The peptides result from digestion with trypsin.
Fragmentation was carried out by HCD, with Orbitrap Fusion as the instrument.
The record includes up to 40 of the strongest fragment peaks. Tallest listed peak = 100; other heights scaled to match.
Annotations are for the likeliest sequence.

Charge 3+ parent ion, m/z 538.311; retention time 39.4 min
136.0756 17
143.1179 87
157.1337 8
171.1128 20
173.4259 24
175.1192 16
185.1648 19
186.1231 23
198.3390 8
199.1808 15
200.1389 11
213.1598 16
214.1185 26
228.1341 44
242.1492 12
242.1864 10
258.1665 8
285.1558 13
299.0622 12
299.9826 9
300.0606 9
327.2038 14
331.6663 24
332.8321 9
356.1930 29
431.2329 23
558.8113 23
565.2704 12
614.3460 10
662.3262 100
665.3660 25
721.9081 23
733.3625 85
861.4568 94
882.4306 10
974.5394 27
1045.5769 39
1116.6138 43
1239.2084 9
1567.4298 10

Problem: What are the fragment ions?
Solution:
143.12	a2
171.11	b2
175.12	y1
186.12	internal NV-CO
200.14	internal KA
214.12	internal NV
228.13	internal IN
242.15	internal VAA
242.19	internal IK
285.16	internal NVA
327.20	internal INV
331.67	y6 2+
356.19	internal NVAA
431.23	y8 2+
558.81	y11 2+
565.27	y5
662.33	y6
665.37	y13 2+
721.91	y14 2+
733.36	y7
861.46	y8
974.54	y9
1045.58	y10
1116.61	y11

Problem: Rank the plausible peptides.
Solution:
  GIINVAAIKAPGFGER - very strong, 99%

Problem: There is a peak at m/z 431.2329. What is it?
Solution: The peak at m/z 431.2329 is the ion y8 2+, which here means the last 8 residues (KAPGFGER), charge 2+.

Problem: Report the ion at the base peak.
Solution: The peak at m/z 662.3262 is assigned to y6, which represents the last 6 residues (PGFGER), charge 1+.

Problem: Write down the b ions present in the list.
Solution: b2.